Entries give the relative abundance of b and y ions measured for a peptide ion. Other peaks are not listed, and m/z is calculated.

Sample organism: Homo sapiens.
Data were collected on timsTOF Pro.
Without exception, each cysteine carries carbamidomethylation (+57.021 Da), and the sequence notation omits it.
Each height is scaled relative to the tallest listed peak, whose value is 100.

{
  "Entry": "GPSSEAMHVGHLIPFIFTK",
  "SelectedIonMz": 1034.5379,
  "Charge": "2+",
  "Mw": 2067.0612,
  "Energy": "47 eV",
  "peak_list": [[752.434, 100, "y6"], [896.393, 73, "b9"], [395.229, 53, "y3"], [797.325, 38, "b8"], [508.313, 34, "y4"], [248.160, 26, "y2"], [1316.642, 24, "b13"], [660.266, 23, "b7"], [865.518, 23, "y7"], [1172.683, 20, "y10"], [529.225, 17, "b6"], [978.602, 16, "y8"], [953.415, 16, "b10"], [655.381, 15, "y5"], [1203.557, 15, "b12"], [1408.810, 12, "y12"], [1271.751, 12, "y11"], [1115.661, 11, "y9"], [458.188, 11, "b5"], [1610.888, 11, "y14"], [1560.763, 9, "b15"], [329.146, 8, "b4"], [1090.474, 8, "b11"], [1673.847, 6, "b16"], [1539.850, 5, "y13"], [1413.694, 4, "b14"]]
}

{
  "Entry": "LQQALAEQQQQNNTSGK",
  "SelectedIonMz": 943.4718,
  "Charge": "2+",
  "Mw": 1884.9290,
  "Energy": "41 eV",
  "peak_list": [[620.300, 100, "y6"], [242.150, 61, "b2"], [506.257, 54, "y5"], [876.417, 46, "y8"], [554.330, 43, "b5"], [625.367, 42, "b6"], [1132.534, 42, "y10"], [370.208, 41, "b3"], [1445.698, 38, "y13"], [291.166, 37, "y3"], [882.468, 35, "b8"], [1004.476, 35, "y9"], [1261.577, 34, "y11"], [1138.585, 27, "b10"], [392.214, 24, "y4"], [441.246, 22, "b4"], [748.358, 19, "y7"], [754.409, 10, "b7"], [1010.527, 8, "b9"], [1332.614, 8, "y12"]]
}

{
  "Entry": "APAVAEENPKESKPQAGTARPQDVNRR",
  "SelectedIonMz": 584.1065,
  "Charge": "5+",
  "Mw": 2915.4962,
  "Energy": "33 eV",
  "peak_list": [[783.416, 100, "y14^2+"], [339.203, 98, "b4"], [1068.075, 78, "y19^2+"], [635.342, 76, "y11^2+"], [890.980, 76, "y16^2+"], [394.212, 70, "y6^2+"], [544.331, 70, "y4"], [556.308, 60, "y9^2+"], [955.501, 57, "y17^2+"], [670.861, 53, "y12^2+"], [240.134, 51, "b3"], [331.220, 51, "y2"], [520.789, 49, "y8^2+"], [824.420, 40, "b16^2+"], [539.282, 29, "b6"], [782.368, 26, "b8"], [1293.649, 14, "b25^2+"], [1017.024, 13, "b20^2+"], [734.890, 12, "y13^2+"], [668.325, 11, "b7"]]
}

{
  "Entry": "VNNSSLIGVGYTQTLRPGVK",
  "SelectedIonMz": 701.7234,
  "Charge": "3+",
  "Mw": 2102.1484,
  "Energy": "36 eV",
  "peak_list": [[744.930, 100, "y14^2+"], [449.777, 58, "y8^2+"], [214.119, 54, "b2"], [400.255, 47, "y4"], [556.357, 46, "y5"], [328.162, 44, "b3"], [659.878, 44, "y12^2+"], [945.526, 42, "y18^2+"], [669.441, 40, "y6"], [888.504, 37, "y17^2+"], [898.547, 36, "y8"], [610.343, 34, "y11^2+"], [688.388, 32, "y13^2+"], [615.310, 31, "b6"], [581.833, 30, "y10^2+"], [500.301, 29, "y9^2+"], [770.488, 29, "y7"], [1002.547, 26, "y19^2+"], [844.988, 24, "y16^2+"], [801.472, 21, "y15^2+"], [415.194, 20, "b4"], [999.595, 19, "y9"], [1219.679, 17, "y11"], [1318.748, 17, "y12"], [941.505, 6, "b10"], [1162.658, 6, "y10"], [1375.769, 6, "y13"], [1488.853, 6, "y14"]]
}

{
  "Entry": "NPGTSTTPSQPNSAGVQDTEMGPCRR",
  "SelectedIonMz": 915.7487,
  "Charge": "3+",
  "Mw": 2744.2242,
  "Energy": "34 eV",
  "peak_list": [[457.204, 100, "b5"], [453.208, 97, "y7^2+"], [659.299, 95, "b7"], [1043.973, 92, "y19^2+"], [1094.497, 84, "y20^2+"], [370.172, 68, "b4"], [558.252, 62, "b6"], [703.319, 57, "y12^2+"], [905.408, 56, "y7"], [503.731, 49, "y8^2+"], [1267.572, 39, "y24^2+"], [1188.537, 37, "y22^2+"], [887.902, 33, "y16^2+"], [625.274, 29, "y10^2+"], [561.245, 13, "y9^2+"], [1239.061, 11, "y23^2+"]]
}

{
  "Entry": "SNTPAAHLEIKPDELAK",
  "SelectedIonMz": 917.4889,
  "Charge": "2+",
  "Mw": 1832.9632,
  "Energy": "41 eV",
  "peak_list": [[800.451, 100, "y7"], [542.257, 86, "b6"], [672.356, 86, "y6"], [921.442, 68, "b9"], [913.535, 63, "y8"], [460.277, 62, "y4"], [1034.526, 43, "b10"], [1042.578, 34, "y9"], [792.400, 15, "b8"]]
}

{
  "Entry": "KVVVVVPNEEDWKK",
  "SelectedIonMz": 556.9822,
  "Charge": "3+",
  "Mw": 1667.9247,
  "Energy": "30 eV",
  "peak_list": [[525.376, 100, "b5"], [426.307, 81, "b4"], [624.444, 72, "b6"], [523.251, 66, "y8^2+"], [622.320, 53, "y10^2+"], [474.725, 43, "y7^2+"], [275.208, 39, "y2"], [461.287, 39, "y3"], [705.357, 38, "y5"], [834.399, 27, "y6"], [327.239, 25, "b3"], [721.388, 25, "y12^2+"], [948.442, 24, "y7"], [1045.495, 22, "y8"], [576.314, 21, "y4"], [1243.632, 21, "y10"], [572.785, 20, "y9^2+"]]
}

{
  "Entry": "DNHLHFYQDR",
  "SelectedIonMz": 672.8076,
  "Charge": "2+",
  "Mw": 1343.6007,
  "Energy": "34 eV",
  "peak_list": [[367.136, 100, "b3"], [728.336, 56, "y5"], [290.146, 52, "y2"], [581.268, 39, "y4"], [480.220, 36, "b4"], [978.479, 36, "y7"], [1170.496, 30, "b9"], [617.279, 30, "b5"], [764.347, 19, "b6"], [865.395, 16, "y6"]]
}

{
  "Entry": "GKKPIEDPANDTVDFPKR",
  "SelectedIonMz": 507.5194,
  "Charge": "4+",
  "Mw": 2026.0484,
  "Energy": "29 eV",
  "peak_list": [[547.335, 100, "y4"], [662.362, 76, "y5"], [400.267, 63, "y3"], [546.278, 59, "y9^2+"], [433.243, 55, "b8^2+"], [525.783, 43, "b10^2+"], [524.355, 42, "b5"], [206.139, 36, "b4^2+"], [740.868, 33, "b14^2+"], [768.425, 33, "b7"], [384.716, 30, "b7^2+"], [857.426, 30, "y15^2+"], [977.505, 29, "y8"], [314.219, 28, "b3"], [761.430, 28, "y6"], [653.398, 27, "b6"], [630.323, 23, "y11^2+"], [1091.548, 20, "y9"], [583.296, 19, "b11^2+"], [1162.585, 13, "y10"], [862.478, 7, "y7"]]
}

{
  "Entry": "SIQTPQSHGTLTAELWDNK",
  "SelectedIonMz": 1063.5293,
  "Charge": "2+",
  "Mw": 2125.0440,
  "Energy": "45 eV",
  "peak_list": [[875.426, 100, "y7"], [562.262, 94, "y4"], [1150.585, 71, "b11"], [879.432, 68, "b8"], [804.389, 57, "y6"], [430.230, 54, "b4"], [675.346, 37, "y5"], [1037.501, 37, "b10"], [376.183, 29, "y3"], [261.156, 16, "y2"], [976.473, 16, "y8"]]
}

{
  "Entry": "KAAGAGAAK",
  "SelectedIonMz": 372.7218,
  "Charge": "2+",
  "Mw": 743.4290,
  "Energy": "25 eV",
  "peak_list": [[346.208, 100, "y4"], [474.267, 98, "y6"], [417.246, 96, "y5"], [527.294, 95, "b7"], [616.341, 95, "y8"], [598.331, 69, "b8"], [545.304, 54, "y7"], [328.198, 51, "b4"], [218.150, 36, "y2"]]
}

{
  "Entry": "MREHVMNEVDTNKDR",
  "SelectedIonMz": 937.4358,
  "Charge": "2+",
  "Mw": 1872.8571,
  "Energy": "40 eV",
  "peak_list": [[633.331, 100, "y5"], [1027.445, 96, "b8"], [847.427, 90, "y7"], [418.241, 69, "y3"], [748.358, 19, "y6"], [1241.540, 19, "b10"]]
}

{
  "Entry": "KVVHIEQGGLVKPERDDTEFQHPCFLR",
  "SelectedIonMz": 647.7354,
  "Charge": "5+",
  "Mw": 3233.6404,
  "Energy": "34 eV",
  "peak_list": [[692.355, 100, "y5"], [464.298, 33, "b4"], [346.681, 26, "y5^2+"], [288.203, 26, "y2"], [595.302, 25, "y4"], [973.944, 25, "y15^2+"], [353.716, 22, "b6^2+"], [617.295, 20, "y9^2+"], [1201.089, 20, "y20^2+"], [1037.992, 19, "y16^2+"], [706.425, 19, "b6"], [479.240, 17, "y7^2+"], [1066.061, 15, "b19^2+"], [415.211, 14, "y6^2+"], [552.774, 14, "y8^2+"], [860.897, 13, "y13^2+"], [693.417, 12, "b13^2+"], [1139.595, 9, "b20^2+"], [667.819, 7, "y10^2+"], [435.271, 6, "y3"], [1001.539, 6, "b18^2+"], [1087.526, 6, "y17^2+"], [834.483, 5, "b7"], [1160.679, 5, "b11"], [829.414, 3, "y6"], [957.472, 3, "y7"], [577.382, 3, "b5"], [948.526, 3, "b9"], [446.256, 3, "b8^2+"]]
}